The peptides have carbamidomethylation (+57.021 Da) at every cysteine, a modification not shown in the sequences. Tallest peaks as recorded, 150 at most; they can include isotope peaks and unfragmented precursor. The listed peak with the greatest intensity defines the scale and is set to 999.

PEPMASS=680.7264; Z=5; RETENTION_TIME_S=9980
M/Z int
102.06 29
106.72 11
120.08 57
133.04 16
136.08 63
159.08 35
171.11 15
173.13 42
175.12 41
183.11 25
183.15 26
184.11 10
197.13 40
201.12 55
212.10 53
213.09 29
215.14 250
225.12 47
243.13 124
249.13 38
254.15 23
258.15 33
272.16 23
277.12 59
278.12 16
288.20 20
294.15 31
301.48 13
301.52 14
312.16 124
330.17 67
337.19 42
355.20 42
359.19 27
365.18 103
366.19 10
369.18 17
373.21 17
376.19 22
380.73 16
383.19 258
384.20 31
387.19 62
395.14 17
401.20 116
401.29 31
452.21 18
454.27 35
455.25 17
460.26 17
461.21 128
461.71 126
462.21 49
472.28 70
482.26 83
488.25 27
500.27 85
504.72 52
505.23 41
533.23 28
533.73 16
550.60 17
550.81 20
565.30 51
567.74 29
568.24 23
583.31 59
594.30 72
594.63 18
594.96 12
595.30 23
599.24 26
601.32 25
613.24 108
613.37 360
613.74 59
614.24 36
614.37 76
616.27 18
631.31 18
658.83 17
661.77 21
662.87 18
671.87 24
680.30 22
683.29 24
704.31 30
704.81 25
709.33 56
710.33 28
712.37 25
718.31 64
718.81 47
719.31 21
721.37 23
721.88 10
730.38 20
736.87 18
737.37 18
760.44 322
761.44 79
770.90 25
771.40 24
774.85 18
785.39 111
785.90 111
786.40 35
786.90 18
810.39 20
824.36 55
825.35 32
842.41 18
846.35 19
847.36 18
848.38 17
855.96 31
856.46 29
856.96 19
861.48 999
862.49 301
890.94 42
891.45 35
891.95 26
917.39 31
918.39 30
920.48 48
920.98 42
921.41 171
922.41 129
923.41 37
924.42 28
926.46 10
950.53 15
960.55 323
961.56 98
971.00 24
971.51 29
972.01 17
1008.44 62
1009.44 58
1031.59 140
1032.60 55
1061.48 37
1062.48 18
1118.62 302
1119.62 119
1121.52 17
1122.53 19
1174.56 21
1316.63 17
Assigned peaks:
* 175.12 = y1
* 460.26 = y3
* 1061.48 = y8
* 1174.56 = y9
* 1316.63 = y11
* 658.83 = y11 2+
* 736.87 = y13 2+
* 785.39 = y14 2+
* 842.41 = y15 2+
* 890.94 = y16 2+
* 594.30 = y16 3+
* 926.46 = y17 2+
* 533.23 = b9 2+
* 613.24 = b10 2+
* 661.77 = b11 2+
* 718.31 = b12 2+
* 774.85 = b13 2+
* 810.39 = b14 2+
* 102.06 = imm E
* 133.04 = imm C(cam)
* 136.08 = imm Y
* 533.73 = b9 2+ isotope
* 594.63 = y16 3+ isotope
* 613.74 = b10 2+ isotope
* 614.24 = b10 2+ 2nd isotope
* 718.81 = b12 2+ isotope
* 719.31 = b12 2+ 2nd isotope
* 737.37 = y13 2+ isotope
* 785.90 = y14 2+ isotope
* 786.40 = y14 2+ 2nd isotope
* 786.90 = y14 2+ 3rd isotope
* 891.45 = y16 2+ isotope
* 891.95 = y16 2+ 2nd isotope
* 1062.48 = y8 isotope
Peptide call: HSTVHMDEQCPLLAPNPGVAAIHDYADWVR
P(correct): 90%
Next best: none in contention
PTMs: only the fixed ones
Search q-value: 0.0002
Order taken from the database: H1-Q9, G18-V19, H23-D27, W28-V29
Further peaks fit a co-eluting peptide: ELSAVTFPDIIR [z=2] - b2 243.13, y2 288.20, b3 330.17, b4 401.20, y3 401.29, b5 500.27, b6 601.32, y5 613.37, y6 760.44, y7 861.48, y8 960.55, y9 1031.59, y10 1118.62

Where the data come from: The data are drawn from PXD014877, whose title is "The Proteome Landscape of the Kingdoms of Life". Conditions of this sample: organism: Gallus gallus; fraction: high-pH fraction 7. Enzyme: trypsin. The mass spectrometer used was Q Exactive, with HCD as the fragmentation method.